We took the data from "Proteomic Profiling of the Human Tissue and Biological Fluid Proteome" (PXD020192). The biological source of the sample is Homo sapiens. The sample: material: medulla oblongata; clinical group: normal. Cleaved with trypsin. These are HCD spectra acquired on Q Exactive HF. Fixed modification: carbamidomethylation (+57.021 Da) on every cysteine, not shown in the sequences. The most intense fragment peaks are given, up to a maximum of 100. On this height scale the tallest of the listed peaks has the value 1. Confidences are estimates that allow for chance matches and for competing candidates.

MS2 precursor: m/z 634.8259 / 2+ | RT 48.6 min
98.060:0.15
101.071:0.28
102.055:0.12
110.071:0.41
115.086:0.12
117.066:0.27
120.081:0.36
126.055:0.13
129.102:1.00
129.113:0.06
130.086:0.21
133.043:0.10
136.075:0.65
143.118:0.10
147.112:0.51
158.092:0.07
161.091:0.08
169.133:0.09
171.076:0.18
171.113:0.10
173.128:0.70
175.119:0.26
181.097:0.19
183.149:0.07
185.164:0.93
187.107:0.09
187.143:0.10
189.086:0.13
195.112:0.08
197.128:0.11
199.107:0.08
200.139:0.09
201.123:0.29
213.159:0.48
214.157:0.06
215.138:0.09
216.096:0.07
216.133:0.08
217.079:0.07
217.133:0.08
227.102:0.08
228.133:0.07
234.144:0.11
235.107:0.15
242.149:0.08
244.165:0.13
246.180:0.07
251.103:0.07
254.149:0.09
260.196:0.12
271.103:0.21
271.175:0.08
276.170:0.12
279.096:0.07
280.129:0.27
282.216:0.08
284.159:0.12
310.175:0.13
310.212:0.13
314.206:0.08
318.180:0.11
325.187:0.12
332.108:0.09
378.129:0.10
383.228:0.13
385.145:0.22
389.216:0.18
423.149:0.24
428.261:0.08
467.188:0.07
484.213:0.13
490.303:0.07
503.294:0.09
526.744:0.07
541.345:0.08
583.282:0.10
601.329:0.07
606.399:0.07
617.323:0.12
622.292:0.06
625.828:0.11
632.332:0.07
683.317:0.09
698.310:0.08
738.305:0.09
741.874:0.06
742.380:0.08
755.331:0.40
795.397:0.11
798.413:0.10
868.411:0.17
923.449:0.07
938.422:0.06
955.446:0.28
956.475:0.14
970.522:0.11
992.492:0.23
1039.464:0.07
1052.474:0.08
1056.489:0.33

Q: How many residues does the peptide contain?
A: 12 residues long.

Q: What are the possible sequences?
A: LVTSIGDVVNHD (0.99)

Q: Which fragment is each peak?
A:
H immonium 110.071
a2 185.164
b2 213.159
y2 271.103
b3 314.206
b4-H2O 383.228
y3 385.145
y4-NH3 467.188
y4 484.213
y5 583.282
prec-H2O(2+) 625.828
y6 698.310
y7-NH3 738.305
y7 755.331
y8 868.411
y9-NH3 938.422
y9 955.446
y10-NH3 1039.464
y10 1056.489